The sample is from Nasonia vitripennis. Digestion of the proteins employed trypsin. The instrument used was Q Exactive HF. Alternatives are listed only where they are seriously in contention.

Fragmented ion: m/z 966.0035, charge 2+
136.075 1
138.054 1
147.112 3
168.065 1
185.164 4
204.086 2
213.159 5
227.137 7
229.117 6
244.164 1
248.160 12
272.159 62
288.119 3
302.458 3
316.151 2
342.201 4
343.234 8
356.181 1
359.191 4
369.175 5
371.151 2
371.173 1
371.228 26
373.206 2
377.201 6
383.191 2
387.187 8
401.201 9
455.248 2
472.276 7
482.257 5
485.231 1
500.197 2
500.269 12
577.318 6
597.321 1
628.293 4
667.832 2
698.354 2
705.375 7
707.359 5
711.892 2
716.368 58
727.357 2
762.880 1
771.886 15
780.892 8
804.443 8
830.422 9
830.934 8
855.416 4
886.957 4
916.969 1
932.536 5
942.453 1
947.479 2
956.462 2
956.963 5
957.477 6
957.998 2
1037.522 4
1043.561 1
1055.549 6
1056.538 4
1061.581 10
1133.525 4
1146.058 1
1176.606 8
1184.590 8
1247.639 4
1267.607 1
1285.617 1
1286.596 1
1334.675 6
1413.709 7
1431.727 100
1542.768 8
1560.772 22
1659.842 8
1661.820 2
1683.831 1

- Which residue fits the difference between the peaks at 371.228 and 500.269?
  They sit 129.041 apart, and that matches glutamate (E) (residue mass 129.043).

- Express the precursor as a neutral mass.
  In daltons, 1929.992, from (m/z − 1.00728) × 2.

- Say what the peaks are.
  147.11 -> y(1) | 185.16 -> int IV-CO | 213.16 -> int IV | 229.12 -> int VE | 244.16 -> a(3) | 248.16 -> y(2) | 272.16 -> b(3) | 342.20 -> int IVE | 343.23 -> a(4) | 359.19 -> y(3)-H2O | 371.23 -> b(4) | 377.20 -> y(3) | 472.28 -> y(4)-H2O | 482.26 -> b(5)-H2O | 500.20 -> int PSADE | 500.27 -> b(5) | 577.32 -> y(5) | 597.32 -> b(6) | 628.29 -> int PSADEK | 705.38 -> y(6) | 707.36 -> y(13)-H2O 2+ | 716.37 -> y(13) 2+ | 771.89 -> y(14)-H2O 2+ | 780.89 -> y(14) 2+ | 804.44 -> y(7) | 830.42 -> y(15) 2+ | 886.96 -> y(16) 2+ | 932.54 -> y(8) | 957.48 -> precursor-NH3 2+ | 1043.56 -> y(9)-H2O | 1061.58 -> y(9) | 1176.61 -> y(10) | 1247.64 -> y(11) | 1334.68 -> y(12) | 1413.71 -> y(13)-H2O | 1431.73 -> y(13) | 1542.77 -> y(14)-H2O | 1560.77 -> y(14) | 1659.84 -> y(15) | 1683.83 -> b(16)

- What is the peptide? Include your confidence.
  {"SAIVEPSADEKVQSIETK": "high, 99%"}

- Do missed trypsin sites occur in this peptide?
  The enzyme failed to cut after K11, giving a count of 1.

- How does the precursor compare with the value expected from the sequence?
  The calculated value is m/z 966.0020, and the resulting error is +1.5 ppm.

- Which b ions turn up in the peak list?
  b3, b4, b5, b6 and b16.